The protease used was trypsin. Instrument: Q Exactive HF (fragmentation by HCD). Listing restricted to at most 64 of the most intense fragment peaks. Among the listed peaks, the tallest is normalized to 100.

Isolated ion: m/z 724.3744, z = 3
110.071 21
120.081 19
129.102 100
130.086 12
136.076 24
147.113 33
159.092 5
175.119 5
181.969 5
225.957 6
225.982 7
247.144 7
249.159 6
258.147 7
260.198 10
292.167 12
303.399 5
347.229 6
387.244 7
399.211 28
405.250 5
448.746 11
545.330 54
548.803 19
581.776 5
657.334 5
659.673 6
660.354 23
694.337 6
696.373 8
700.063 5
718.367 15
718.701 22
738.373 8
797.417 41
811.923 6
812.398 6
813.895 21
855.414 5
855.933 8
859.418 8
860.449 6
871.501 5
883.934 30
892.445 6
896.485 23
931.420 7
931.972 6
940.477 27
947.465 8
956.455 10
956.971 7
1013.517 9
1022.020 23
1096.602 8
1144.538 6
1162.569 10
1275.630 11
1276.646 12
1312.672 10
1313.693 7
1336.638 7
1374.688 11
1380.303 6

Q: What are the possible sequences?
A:
  KYLGSFYTDSLVHDPTSLK, almost certain

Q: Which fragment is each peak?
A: y1-H2O at 129.102, y5 at 545.330, y7 at 797.417, y1 at 147.113, y16++ at 883.934, y7++ at 399.211, y17++ at 940.477, immonium Y at 136.076, y8 at 896.485, y6 at 660.354, precursor-NH3+++ at 718.701, immonium H at 110.071, b14++ at 813.895, y10++ at 548.803, immonium F at 120.081, precursor-H2O+++ at 718.367, y1-NH3 at 130.086, b2 at 292.167, b12 at 1374.688, b11 at 1275.630, y8++ at 448.746, y12 at 1312.672, y2 at 260.198, b17++ at 956.455, y10 at 1096.602, b6 at 696.373, y13++ at 738.373, internal LGS at 258.147, b10-H2O at 1144.538, y3 at 347.229, b10++ at 581.776, b3 at 405.250

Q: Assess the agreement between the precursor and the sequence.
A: Using the theoretical m/z of 724.3722, one obtains an error of +3.1 ppm.